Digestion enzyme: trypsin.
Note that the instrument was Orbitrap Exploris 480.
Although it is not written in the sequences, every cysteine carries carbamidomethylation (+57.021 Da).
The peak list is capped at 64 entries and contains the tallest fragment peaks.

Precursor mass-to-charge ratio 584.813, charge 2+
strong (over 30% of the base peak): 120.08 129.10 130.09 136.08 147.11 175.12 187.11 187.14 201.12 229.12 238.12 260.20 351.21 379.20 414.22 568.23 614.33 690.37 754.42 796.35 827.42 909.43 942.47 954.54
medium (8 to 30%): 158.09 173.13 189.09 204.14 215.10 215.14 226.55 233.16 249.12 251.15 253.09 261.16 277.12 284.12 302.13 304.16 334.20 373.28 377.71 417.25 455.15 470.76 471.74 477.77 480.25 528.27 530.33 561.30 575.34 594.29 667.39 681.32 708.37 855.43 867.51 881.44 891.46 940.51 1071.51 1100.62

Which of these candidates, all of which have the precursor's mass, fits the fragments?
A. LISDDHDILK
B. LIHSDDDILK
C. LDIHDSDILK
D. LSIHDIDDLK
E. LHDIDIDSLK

Best fit: C
How many b and y ions match? 10 for A, 9 for B, 15 for C, 6 for D and 8 for E.

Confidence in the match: 0.99
Peak annotations: y1-H2O = 129.10, y1-NH3 = 130.09, y1 = 147.11, a2 = 201.12, b2 = 229.12, y2 = 260.20, y3 = 373.28, y7++ = 414.22, internal-HDSD = 455.15, y8++ = 470.76, y9++ = 528.27, y5 = 575.34, b5 = 594.29, b6 = 681.32, y6 = 690.37, b7 = 796.35, y7 = 827.42, a8 = 881.44, b8 = 909.43, y8 = 940.51